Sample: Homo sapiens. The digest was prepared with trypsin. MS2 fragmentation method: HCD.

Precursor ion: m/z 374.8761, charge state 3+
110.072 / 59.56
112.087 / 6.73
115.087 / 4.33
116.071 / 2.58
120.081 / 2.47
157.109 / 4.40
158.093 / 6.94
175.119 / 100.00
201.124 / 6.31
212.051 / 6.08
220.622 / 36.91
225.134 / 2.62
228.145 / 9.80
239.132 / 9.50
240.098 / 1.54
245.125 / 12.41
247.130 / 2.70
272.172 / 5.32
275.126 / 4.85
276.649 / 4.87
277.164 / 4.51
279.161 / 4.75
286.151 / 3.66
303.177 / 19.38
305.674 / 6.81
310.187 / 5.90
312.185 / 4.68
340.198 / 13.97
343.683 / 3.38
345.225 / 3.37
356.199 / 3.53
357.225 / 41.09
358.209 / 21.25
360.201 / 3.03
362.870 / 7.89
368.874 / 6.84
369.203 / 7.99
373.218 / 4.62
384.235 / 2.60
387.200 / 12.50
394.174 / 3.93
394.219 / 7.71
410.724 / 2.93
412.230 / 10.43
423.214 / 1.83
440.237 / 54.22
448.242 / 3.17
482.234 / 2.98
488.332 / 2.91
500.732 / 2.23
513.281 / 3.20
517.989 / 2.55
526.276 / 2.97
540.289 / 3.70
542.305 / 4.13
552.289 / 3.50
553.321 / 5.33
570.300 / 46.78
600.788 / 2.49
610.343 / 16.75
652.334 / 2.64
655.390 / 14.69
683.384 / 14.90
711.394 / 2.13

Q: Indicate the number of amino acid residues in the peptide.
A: The peptide has 10 residues.

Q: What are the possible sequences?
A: RAPSTGIHQR [0.99]

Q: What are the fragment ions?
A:
y1 175.119
y2 303.177
y3 440.237
y3^2 220.622
y4 553.321
y4^2 277.164
y5 610.343
y5^2 305.674
y6 711.394
y6^2 356.199
y8^2 448.242
b2 228.145
b4 412.230
b5 513.281
b6 570.300
b7 683.384
b8^2 410.724
y1-H2O 157.109
y1-NH3 158.093
y2-NH3 286.151
y3-NH3 423.214
b4-H2O 394.219
b6-H2O 552.289
b6-H2O^2 276.649
a4 384.235
a6 542.305
a7 655.390
p-H2O^3 368.874
p-NH3^3 369.203
imm H 110.072
imm R-NH3 112.087

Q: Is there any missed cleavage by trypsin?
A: 1 altogether: after R1.

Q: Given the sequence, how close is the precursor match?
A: A theoretical m/z of 374.8757 puts the error at +1.0 ppm.